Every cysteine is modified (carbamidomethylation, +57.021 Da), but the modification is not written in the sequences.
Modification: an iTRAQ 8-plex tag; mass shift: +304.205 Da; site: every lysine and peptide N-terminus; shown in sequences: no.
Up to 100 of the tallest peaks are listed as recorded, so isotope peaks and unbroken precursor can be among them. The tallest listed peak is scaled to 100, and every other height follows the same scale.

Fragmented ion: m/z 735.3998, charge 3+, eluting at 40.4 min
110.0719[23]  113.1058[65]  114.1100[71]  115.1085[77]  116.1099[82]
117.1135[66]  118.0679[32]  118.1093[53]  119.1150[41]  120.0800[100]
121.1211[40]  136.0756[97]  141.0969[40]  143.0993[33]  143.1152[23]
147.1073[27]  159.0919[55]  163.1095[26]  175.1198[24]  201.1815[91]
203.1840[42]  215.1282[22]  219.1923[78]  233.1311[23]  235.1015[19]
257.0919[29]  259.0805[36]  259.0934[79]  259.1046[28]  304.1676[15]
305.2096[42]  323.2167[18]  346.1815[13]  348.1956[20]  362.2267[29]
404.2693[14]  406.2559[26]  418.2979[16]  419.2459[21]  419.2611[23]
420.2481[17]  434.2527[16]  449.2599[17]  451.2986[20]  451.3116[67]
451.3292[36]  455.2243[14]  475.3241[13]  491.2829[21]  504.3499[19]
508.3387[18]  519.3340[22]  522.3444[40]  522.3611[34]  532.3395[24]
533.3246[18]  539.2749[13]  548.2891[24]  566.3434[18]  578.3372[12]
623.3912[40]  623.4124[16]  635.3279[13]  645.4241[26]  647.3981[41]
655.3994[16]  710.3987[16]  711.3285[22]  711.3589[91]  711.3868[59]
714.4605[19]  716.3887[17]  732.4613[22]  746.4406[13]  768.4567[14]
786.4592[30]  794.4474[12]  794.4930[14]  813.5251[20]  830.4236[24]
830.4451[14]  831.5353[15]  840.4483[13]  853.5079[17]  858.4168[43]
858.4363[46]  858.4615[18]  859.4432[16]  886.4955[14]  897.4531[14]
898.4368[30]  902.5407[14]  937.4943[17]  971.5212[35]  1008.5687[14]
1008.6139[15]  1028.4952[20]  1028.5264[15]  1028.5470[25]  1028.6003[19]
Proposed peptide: GSFDFIGLNYYTAK, 0.99
Modifications: only the fixed ones
Calculated monoisotopic mass: 2203.1775 Da
Share of listed intensity explained: 34%
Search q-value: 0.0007
Observed mass: 2203.178 Da
Order not fixed by the main ion series: F3-D4, L8-Y10
Fragment annotation:
113.1058	reporter ion
114.1100	reporter ion
115.1085	reporter ion
116.1099	reporter ion
117.1135	reporter ion
118.1093	reporter ion
119.1150	reporter ion
121.1211	reporter ion
136.0756	immonium Y
305.2096	tag ion
362.2267	b1
449.2599	b2
451.3116	y1
522.3611	y2
623.4124	y3
711.3589	b4
768.4567	y4-H2O
786.4592	y4
858.4363	b5
859.4432	b5 isotope
971.5212	b6
1028.5264	b7

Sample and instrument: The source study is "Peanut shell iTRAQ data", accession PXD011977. Species: Arachis hypogaea. Sample conditions: run type: fraction series; material: shell; extract: high-pH reversed-phase peptide fraction; itraq channels: mixed treatment conditions. Digested with trypsin. These spectra were measured on TripleTOF 5600.